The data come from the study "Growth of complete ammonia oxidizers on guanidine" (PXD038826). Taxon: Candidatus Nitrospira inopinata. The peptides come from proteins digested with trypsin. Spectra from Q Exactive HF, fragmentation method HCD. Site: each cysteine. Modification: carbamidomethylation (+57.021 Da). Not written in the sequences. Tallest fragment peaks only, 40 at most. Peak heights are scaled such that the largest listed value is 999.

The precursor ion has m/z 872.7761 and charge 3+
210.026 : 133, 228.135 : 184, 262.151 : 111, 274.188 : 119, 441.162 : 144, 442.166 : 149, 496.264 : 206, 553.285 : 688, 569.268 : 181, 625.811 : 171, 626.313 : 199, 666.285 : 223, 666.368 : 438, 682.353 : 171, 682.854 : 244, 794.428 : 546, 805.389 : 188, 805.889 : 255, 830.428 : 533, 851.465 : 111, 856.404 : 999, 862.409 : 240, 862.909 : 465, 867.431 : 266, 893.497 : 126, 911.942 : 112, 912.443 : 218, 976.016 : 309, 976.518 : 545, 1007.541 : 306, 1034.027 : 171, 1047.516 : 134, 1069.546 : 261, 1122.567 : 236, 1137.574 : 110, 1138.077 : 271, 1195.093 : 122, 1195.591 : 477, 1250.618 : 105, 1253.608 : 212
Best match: VQDHADVRESILMDNVQIGPHSR
Assignment confidence: 0.99
Mods: none
Formula: C109H178N36O37S
Monoisotopic mass: 2615.2874 Da
Matched intensity: 67%
Bond coverage: 14 of 22
From protein: Glucose-1-phosphate adenylyltransferase (glgC, A0A0S4KXV4)
Protein positions: 338-360
Species: Candidatus Nitrospira
Precursor neutral mass: 2615.306 Da
Peaks accounted for: [(553.285, "y5"), (794.428, "y7"), (976.518, "y17(2+) iso1"), (862.909, "b15(2+) iso1"), (666.368, "y6"), (976.016, "y17(2+)"), (1007.541, "y9"), (1138.077, "y20(2+) iso1"), (805.889, "b14(2+) iso1"), (682.854, "b12(2+) iso1"), (862.409, "b15(2+)"), (1122.567, "y10"), (666.285, "b6"), (912.443, "b16(2+) iso1"), (1253.608, "y11"), (496.264, "y4"), (626.313, "b11(2+) iso1"), (805.389, "b14(2+)"), (228.135, "b2"), (569.268, "b10(2+)"), (625.811, "b11(2+)"), (682.353, "b12(2+)"), (893.497, "y8"), (1195.093, "y21(2+)"), (911.942, "b16(2+)"), (262.151, "y2"), (1137.574, "y20(2+)"), (1250.618, "b11")]